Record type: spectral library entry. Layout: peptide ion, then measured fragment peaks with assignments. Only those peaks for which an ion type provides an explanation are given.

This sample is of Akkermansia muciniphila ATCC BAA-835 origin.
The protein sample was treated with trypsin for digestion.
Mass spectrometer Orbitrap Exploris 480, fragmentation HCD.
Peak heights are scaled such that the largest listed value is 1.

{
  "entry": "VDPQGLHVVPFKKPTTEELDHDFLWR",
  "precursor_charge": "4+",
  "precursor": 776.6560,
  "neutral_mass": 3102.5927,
  "Mz": [1658.788,1129.591,1101.539,1080.054,988.462,963.841,945.511,931.488,893.940,888.805,873.437,846.444,832.107,829.893,820.894,781.366,752.388,752.139,751.891,747.377,736.377,730.846,723.633,723.381,723.130,720.368,632.350,621.351,596.297,533.282,501.318,437.221,396.224,373.224,283.140,215.103,187.107,175.119,110.071],
  "relInt": [0.061,0.067,0.047,0.222,0.084,0.214,0.075,0.043,0.121,0.116,0.114,0.069,0.079,0.590,0.045,0.051,0.097,0.115,0.055,0.068,0.103,0.045,0.706,1.000,0.490,0.163,0.123,0.114,0.062,0.087,0.060,0.088,0.047,0.092,0.043,0.133,0.115,0.067,0.072],
  "label": ["y13","y18++","y8","y17++","y7","y24+++","b9","y23+++","y14++","y22+++","y6","b8","y20+++","y13++","y13-H2O++","y12++","y25++++ 13C2","y25++++ 13C","y25++++","b7","y5","y11++","y24++++ 13C2","y24++++ 13C","y24++++","y17+++","internal PQGLHV","y4","y14+++","internal PQGLH","internal PFKK","y6++","internal PQGL","internal PFK","internal PQG","b2","a2","y1","immonium H"]
}
Match confidence: 0.99

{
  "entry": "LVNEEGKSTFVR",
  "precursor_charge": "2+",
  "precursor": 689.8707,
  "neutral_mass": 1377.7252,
  "Mz": [1166.579,1149.561,1052.543,923.497,794.453,681.352,633.328,609.336,583.794,575.279,517.763,404.232,327.202,213.159,185.165,175.119],
  "relInt": [0.931,0.170,0.246,0.531,0.698,0.239,0.325,0.463,1.000,0.163,0.117,0.377,0.173,0.267,0.609,0.440],
  "label": ["y10","y10-NH3","y9","y8","y7","p-NH3++","y11++","y5","y10++","y10-NH3++","y9-H2O++","y3-NH3","b3","b2","a2","y1"]
}
Match confidence: 0.99

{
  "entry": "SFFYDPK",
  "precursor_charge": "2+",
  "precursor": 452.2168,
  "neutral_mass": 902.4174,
  "Mz": [669.324,522.256,426.166,382.176,359.193,341.184,311.139,295.145,283.144,267.149,244.165,235.108,226.155,207.113,147.113,136.076,130.086,129.102,120.081,101.108],
  "relInt": [0.447,0.093,0.095,0.029,0.054,0.022,0.031,0.019,0.048,0.034,0.915,0.173,0.103,1.000,0.072,0.014,0.015,0.107,0.346,0.014],
  "label": ["y5","y4","internal FYD","b3","y3","y3-H2O","internal FY","internal FF","internal FY-CO","internal FF-CO","y2","b2","y2-H2O","a2","y1","immonium Y","y1-NH3","y1-H2O","immonium F","immonium K"]
}
Match confidence: 0.99